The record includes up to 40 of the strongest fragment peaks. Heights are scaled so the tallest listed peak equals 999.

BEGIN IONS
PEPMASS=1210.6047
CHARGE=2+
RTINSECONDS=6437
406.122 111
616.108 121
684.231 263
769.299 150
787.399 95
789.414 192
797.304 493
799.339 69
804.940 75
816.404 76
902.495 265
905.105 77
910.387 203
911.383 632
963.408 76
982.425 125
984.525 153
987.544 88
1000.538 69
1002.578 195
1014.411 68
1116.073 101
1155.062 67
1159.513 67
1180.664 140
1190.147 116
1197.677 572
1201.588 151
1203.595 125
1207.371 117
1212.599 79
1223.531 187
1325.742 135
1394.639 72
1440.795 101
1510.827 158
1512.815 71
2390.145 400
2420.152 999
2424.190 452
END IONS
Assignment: (ac)-M(ox)ESYDIIANQPVVIDNGSGVIK
Probability correct: 90%
Modifications: acetylation on the N-terminus and oxidation on M1
Chemical formula: C105H170N26O37S
Calculated monoisotopic mass: 2419.1941 Da
Share of listed intensity explained: 42%
Bond coverage: 9 of 21
Protein match: Beta-centractin (ACTR1B, P42025)
Position in protein: 1-22
Organism: Homo sapiens
Order not fixed by the main ion series: E2-S3, Y4-D5, A8-N9, P11-V13, D15-K22
Identified fragments: 1197.677 [y12] | 797.304 [b6] | 902.495 [y9] | 684.231 [b5] | 910.387 [b7] | 789.414 [y8] | 1223.531 [b10] | 1510.827 [y15] | 984.525 [y10-NH3] | 1201.588 [p-H2O^2+] | 1180.664 [y12-NH3] | 1325.742 [y13] | 406.122 [b3] | 1116.073 [y21^2+] | 963.408 [b8-H2O]

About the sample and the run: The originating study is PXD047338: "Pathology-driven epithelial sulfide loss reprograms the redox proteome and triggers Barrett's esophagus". Taxonomy: Homo sapiens. Proteolysis was carried out with trypsin. What were the spectra measured on? timsTOF Pro 2.